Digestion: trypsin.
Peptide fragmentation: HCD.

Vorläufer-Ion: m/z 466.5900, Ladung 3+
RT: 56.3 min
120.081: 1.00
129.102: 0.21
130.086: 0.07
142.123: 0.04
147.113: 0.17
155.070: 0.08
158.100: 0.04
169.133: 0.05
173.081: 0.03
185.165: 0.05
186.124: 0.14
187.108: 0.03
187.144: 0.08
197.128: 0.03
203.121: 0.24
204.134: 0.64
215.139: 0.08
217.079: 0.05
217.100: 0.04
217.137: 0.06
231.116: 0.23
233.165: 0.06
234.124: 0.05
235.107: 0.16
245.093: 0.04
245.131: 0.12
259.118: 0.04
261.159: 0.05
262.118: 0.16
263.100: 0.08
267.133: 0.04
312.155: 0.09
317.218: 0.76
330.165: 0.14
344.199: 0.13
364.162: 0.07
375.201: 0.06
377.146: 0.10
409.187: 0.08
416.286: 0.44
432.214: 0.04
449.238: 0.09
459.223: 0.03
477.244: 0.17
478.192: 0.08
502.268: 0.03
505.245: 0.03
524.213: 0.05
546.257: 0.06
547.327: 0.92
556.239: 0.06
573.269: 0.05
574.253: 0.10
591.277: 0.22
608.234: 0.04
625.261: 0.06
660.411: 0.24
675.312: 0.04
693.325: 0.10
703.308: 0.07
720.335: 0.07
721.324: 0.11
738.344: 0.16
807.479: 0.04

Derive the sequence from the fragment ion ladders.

The precursor appears at m/z 466.5900 with charge 3+; its neutral mass is 1396.748 Da.

y ions read from the C-terminal end; the starting point is water plus a proton (19.018):
y1 147.113: +128.095 = K
y2 204.134: +57.021 = G
y3 317.218: +113.084 = L/I
y4 416.286: +99.068 = V
y5 547.327: +131.041 = M
y6 660.411: +113.084 = L/I
y7 807.479: +147.068 = F
From the last y ion to the whole peptide (MH+): 590.28 = a gap of unknown composition

Beginning at a proton (1.007), read the b ions from the N-terminus:
b2 215.139: +214.132 = a mass that would fit L/I + T
b3 330.165: +115.026 = D
b5 591.277: +261.112 = a mass that would fit F + N
b6 738.344: +147.067 = F

These steps get as far as [gap 214.132]D[gap 261.112]FLMVLGK, leaving the gaps open. L = Leu or Ile.

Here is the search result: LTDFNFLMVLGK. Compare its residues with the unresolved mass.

LT accounts for the 214.132 gap (calc. 214.132).
FN accounts for the 261.112 gap (calc. 261.111).
Total: 1396.742 Da calculated, 1396.748 Da from the precursor.

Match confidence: 99%
Fragment matches: 120.081 -> imm(F), 129.102 -> y1-H2O, 130.086 -> y1-NH3, 147.113 -> y1, 186.124 -> y2-H2O, 187.108 -> y2-NH3, 187.144 -> a2, 197.128 -> b2-H2O, 203.121 -> internal MV-CO, 204.134 -> y2, 215.139 -> b2, 217.137 -> internal LM-CO, 231.116 -> internal MV, 233.165 -> internal FL-CO, 234.124 -> internal FN-CO, 235.107 -> internal DF-CO, 245.131 -> internal LM, 261.159 -> internal FL, 262.118 -> internal FN, 263.100 -> internal DF, 312.155 -> b3-H2O, 317.218 -> y3, 330.165 -> b3, 344.199 -> internal LMV, 375.201 -> internal NFL, 377.146 -> internal DFN, 409.187 -> internal FNF, 416.286 -> y4, 459.223 -> b4-H2O, 478.192 -> internal TDFN, 524.213 -> internal DFNF, 547.327 -> y5, 573.269 -> b5-H2O, 574.253 -> b5-NH3, 591.277 -> b5, 660.411 -> y6, 720.335 -> b6-H2O, 721.324 -> b6-NH3, 738.344 -> b6, 807.479 -> y7